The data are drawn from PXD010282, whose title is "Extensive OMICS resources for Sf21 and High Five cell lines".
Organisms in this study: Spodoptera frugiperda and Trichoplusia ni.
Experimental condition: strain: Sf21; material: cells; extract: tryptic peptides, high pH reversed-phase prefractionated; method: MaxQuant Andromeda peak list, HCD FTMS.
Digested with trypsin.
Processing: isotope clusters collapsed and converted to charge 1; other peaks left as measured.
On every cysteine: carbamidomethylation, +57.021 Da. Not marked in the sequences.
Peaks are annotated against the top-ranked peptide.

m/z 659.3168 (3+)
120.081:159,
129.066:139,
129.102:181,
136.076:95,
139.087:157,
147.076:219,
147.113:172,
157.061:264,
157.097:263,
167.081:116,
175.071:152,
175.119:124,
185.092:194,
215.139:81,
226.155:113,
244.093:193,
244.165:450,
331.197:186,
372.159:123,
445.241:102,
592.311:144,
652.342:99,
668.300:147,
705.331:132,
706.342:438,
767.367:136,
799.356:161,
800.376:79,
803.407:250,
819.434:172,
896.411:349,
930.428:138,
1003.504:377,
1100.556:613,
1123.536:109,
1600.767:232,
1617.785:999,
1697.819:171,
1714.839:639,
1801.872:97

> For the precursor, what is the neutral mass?
From (m/z − 1.00728) × 3 we get 1974.929 Da.

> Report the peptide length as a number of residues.
18 residues in total.

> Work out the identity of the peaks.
{"1617.785": "y14", "1714.839": "y15", "244.165": "y2", "157.061": "b2-H2O", "157.097": "y3-H2O++", "1600.767": "y14-NH3", "147.076": "a2", "185.092": "internal SP", "244.093": "b3-H2O", "331.197": "y3", "129.102": "y1-H2O", "147.113": "y1", "819.434": "y7", "1697.819": "y15-NH3", "120.081": "Imm-F", "175.071": "b2", "668.300": "internal PPSRDD", "592.311": "y5", "167.081": "internal SP-H2O", "226.155": "y2-H2O", "445.241": "y4", "1801.872": "y16"}

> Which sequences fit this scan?
SSSPPSRDDLDLNFNSPK - 99%

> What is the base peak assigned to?
m/z 1617.785 is labelled y14, which refers to the last 14 residues (PSRDDLDLNFNSPK), charge 1+.

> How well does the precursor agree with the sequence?
The computed m/z is 659.3167; the error is therefore +0.1 ppm.

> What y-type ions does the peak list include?
y1, y2, y3, y4, y5, y7, y14, y15 and y16.